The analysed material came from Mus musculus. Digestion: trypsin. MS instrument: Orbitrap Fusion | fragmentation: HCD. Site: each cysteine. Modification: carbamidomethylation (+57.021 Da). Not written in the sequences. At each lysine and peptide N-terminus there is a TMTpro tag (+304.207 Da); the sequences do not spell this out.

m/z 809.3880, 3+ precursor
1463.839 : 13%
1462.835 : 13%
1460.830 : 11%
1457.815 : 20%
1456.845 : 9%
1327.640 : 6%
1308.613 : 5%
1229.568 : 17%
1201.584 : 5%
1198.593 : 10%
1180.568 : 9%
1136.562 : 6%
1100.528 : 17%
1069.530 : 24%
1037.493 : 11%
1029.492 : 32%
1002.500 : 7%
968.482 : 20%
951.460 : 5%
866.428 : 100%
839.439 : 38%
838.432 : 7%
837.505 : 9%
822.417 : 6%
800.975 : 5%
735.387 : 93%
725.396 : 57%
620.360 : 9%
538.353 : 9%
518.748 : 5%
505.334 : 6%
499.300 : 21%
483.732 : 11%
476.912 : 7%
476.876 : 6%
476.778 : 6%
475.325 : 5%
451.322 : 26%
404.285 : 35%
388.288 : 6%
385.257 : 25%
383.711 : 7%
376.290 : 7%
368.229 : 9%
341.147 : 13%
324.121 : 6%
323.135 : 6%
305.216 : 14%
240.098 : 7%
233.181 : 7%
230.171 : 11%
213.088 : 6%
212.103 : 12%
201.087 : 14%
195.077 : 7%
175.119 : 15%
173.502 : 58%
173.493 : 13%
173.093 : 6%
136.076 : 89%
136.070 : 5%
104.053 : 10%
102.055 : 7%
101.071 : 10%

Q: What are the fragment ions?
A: 175.119 (y1); 385.257 (y3); 499.300 (y4); 725.396 (y6); 839.439 (y7); 968.482 (y8); 1069.530 (y9); 404.285 (b1); 505.334 (b2); 620.360 (b3); 735.387 (b4); 866.428 (b5); 1029.492 (b6); 1100.528 (b7); 1229.568 (b8); 368.229 (y3-17); 822.417 (y7-17); 951.460 (y8-17); 1180.568 (y10-17); 1308.613 (y11-18); 376.290 (a1); 838.432 (a5); 1201.584 (a8); 173.093 (AE-28 internal); 201.087 (AE internal); 212.103 (NP internal); 323.135 (ENP-18 internal); 341.147 (ENP internal); 101.071 (Q immonium); 102.055 (E immonium); 104.053 (M immonium); 136.076 (Y immonium); 305.216 (cleaved tag)

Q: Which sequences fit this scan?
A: VTDDMYAEQTENPENPLR
Confidence: confident